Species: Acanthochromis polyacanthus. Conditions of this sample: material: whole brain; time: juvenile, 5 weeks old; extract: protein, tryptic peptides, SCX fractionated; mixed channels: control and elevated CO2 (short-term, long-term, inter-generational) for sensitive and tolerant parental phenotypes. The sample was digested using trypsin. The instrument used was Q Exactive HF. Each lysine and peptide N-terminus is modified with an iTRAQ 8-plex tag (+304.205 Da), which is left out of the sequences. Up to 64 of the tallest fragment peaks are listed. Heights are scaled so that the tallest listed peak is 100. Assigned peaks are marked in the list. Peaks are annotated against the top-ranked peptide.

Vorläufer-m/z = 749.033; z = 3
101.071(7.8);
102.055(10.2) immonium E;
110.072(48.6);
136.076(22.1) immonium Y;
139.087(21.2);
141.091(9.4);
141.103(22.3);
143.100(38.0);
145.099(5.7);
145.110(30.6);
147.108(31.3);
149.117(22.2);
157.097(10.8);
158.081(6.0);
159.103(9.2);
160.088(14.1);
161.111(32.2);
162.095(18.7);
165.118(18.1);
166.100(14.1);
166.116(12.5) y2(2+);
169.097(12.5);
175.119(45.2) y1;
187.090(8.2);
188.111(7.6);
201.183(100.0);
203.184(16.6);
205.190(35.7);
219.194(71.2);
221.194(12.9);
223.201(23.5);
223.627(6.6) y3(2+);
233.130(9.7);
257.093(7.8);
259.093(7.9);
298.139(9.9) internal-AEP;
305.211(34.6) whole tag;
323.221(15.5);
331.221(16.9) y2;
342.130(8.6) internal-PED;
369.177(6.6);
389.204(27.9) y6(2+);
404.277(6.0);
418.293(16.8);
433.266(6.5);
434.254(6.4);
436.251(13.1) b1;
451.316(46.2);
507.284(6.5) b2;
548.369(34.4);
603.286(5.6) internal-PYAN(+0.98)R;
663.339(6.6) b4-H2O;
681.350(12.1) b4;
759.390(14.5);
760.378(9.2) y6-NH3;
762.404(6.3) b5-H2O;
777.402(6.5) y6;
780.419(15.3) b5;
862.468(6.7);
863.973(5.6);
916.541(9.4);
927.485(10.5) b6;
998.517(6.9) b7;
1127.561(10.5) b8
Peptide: MASSVFAEPEDPYAN(+0.98)RR - 98%
Modifications: deamidation on N15
Calculated monoisotopic mass: 2244.0788 Da
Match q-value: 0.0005
Protein's organism: Acanthochromis polyacanthus
Observed mass: 2244.077 Da
Stretches of unproven order: P9-D11, P12-A14